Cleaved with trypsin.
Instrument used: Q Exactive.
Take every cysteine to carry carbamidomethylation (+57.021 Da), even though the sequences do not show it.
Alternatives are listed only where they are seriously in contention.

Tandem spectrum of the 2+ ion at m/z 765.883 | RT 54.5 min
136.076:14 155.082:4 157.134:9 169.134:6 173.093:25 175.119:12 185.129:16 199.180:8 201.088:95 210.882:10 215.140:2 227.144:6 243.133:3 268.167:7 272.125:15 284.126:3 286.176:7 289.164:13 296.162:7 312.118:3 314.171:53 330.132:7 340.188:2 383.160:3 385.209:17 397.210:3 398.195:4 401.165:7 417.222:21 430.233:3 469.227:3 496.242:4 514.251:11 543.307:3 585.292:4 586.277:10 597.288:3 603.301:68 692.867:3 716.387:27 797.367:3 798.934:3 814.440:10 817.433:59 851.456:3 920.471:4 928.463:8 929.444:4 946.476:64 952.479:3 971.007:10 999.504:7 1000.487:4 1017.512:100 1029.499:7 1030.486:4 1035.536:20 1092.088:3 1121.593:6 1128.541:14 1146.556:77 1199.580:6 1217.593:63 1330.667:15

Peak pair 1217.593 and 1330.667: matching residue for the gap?
Between the peaks lies a gap of 113.074, matching leucine or isoleucine (L/I), for which the residue mass is 113.084.

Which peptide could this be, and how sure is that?
AELAEAETIWQNR
Probability correct: 0.99

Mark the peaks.
y8 = 1017.512; b2 = 201.088; y9 = 1146.556; y4 = 603.301; y7 = 946.476; y10 = 1217.593; y6 = 817.433; b3 = 314.171; y5 = 716.387; a2 = 173.093; y3 = 417.222; b4 = 385.209; internal LA = 185.129; internal AEA = 272.125; y11 = 1330.667; y9-H2O = 1128.541; y2 = 289.164; y1 = 175.119; b5 = 514.251; y4-NH3 = 586.277; internal LA-CO = 157.134; b9 = 928.463; internal EAE = 330.132; y8-H2O = 999.504; b3-H2O = 296.162; internal AEAE = 401.165; a3 = 286.176; y10-H2O = 1199.580; b6 = 585.292; y7-NH3 = 929.444; y8-NH3 = 1000.487; b5-H2O = 496.242; internal EL = 243.133; internal EAE-H2O = 312.118; b8-H2O = 797.367; internal TI = 215.140

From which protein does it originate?
Bifunctional protein GlmU (glmU, Q577Y2), residues 233 to 245.